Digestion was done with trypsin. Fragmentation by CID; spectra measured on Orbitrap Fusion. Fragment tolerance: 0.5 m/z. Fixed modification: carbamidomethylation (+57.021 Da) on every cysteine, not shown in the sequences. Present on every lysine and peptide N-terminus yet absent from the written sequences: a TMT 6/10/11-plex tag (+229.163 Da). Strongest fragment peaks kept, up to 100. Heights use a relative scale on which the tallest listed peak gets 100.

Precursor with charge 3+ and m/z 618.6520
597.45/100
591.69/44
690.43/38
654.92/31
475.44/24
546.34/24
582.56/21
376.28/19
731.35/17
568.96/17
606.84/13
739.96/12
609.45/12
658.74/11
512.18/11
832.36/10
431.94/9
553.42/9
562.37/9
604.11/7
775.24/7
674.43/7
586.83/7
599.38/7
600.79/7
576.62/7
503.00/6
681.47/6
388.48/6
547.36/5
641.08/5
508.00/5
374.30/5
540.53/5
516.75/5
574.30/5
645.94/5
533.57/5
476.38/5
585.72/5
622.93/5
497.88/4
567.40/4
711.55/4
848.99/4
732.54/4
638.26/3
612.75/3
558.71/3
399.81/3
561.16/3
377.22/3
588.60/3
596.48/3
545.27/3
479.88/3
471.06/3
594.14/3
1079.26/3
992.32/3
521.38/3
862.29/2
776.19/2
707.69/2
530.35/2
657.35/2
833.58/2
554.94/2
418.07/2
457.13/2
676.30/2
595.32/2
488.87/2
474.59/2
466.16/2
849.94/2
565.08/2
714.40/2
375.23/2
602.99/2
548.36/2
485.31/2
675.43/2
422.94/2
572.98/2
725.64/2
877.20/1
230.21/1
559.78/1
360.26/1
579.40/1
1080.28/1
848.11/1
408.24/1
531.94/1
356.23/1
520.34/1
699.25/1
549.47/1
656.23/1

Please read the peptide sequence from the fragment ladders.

In neutral form, the 3+ precursor at m/z 618.6520 has a mass of 1852.934 Da.

For the y series, read from the C-terminus and start from water plus a proton (19.018):
y1 376.28: +357.26 = K(+229.16)
y2 475.44: +99.16 = V
y3 546.34: +70.90 = A
y4 674.43: +128.09 = Q
y5 731.35: +56.92 = G
y6 832.36: +101.01 = T
Spacing between the final y ion and MH+: 1021.58 = a gap, left open

b ladder from the N-terminus, baseline proton = 1.007:
b 638.26: +637.25 = a gap, left open
b 775.24: +136.98 = H
b 862.29: +87.05 = S

The complement of y 832.36 lies 160.30 from b 862.29: C(+57.02)

So far the sequence reads <gap 637.25>HSCTGQAVK, with masses in place of the unread parts.

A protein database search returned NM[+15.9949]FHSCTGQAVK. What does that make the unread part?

The gap of 637.25 is [+229.1629]-NM[+15.9949]F, calculated 637.310.
The whole peptide comes to 1852.933 Da, against 1852.934 measured.

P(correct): 99%
Peak annotations: y1 = 376.28, y1 13C = 377.22, b5^2+ = 431.94, y2 = 475.44, y2 13C = 476.38, b6^2+ = 512.18, y3 = 546.34, y3 13C = 547.36, b7-H2O^2+ = 553.42, b7^2+ = 562.37, b3 = 638.26, b9^2+ = 654.92, y4 = 674.43, y4 13C = 675.43, b10^2+ = 690.43, y5 = 731.35, y5 13C = 732.54, b11^2+ = 739.96, b4 = 775.24, b4 13C = 776.19, y6 = 832.36, b5 = 862.29